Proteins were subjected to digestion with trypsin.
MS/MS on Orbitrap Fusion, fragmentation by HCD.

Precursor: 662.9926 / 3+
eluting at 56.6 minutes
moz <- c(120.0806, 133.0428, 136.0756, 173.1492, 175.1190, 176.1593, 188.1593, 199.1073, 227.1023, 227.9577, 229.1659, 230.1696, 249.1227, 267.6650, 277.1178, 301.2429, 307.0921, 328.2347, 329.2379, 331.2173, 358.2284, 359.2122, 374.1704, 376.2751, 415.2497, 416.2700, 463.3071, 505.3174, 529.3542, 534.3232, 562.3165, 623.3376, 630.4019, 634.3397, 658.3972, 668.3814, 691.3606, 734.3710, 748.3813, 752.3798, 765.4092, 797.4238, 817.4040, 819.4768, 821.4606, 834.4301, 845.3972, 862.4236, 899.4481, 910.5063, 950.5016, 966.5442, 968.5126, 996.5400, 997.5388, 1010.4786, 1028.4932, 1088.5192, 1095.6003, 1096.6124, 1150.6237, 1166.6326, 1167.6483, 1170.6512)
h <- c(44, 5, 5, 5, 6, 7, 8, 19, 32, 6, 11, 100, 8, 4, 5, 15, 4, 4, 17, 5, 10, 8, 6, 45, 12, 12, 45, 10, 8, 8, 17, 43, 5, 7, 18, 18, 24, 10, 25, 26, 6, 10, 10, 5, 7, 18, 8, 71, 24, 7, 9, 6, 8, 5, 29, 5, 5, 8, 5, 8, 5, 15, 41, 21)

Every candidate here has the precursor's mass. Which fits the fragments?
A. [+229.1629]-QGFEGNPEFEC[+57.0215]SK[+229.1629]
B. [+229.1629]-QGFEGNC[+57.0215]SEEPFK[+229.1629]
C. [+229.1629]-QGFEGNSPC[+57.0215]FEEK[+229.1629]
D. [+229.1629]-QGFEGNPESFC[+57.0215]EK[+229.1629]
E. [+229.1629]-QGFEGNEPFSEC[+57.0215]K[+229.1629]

The answer is A, [+229.1629]-QGFEGNPEFEC[+57.0215]SK[+229.1629]. b and y ions that find a matching peak: 13 for A, 7 for B, 8 for C, 11 for D and 10 for E.

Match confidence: 99%
Peak identities:
120.08: F immonium
133.04: C(cam) immonium
199.11: int(PE-CO)
227.10: int(PE)
230.17: cleaved tag
249.12: int(FE-CO)
277.12: int(FE)
358.23: b1
374.17: int(PEF)
376.28: y1
415.25: b2
463.31: y2
534.32: a3
562.32: b3
623.34: y3
691.36: b4
734.37: y4-H2O
748.38: b5
752.38: y4
834.43: a6
845.40: b6-NH3
862.42: b6
899.45: y5
1010.48: y6-H2O
1028.49: y6
1088.52: b8